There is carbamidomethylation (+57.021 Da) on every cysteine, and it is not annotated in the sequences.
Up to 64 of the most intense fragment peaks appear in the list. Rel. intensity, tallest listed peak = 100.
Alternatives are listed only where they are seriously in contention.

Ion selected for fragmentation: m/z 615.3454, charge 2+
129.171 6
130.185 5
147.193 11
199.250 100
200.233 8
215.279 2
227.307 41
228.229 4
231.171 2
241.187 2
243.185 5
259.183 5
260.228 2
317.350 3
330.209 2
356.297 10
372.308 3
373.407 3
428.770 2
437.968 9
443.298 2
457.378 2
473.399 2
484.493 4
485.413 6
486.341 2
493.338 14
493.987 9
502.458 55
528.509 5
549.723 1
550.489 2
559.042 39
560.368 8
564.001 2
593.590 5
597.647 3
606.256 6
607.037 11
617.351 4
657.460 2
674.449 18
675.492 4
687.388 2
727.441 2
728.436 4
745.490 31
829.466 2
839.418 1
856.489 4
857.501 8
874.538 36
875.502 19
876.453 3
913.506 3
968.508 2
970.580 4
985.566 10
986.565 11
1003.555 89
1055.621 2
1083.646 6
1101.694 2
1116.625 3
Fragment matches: no ion series assigned
Interpretation: LIEEANSRGLK - weak
Observed mass: 1228.676 Da

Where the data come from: Experimental condition: run type: standard. For these spectra the fragmentation method was HCD. These are synthetic peptides, not a digest.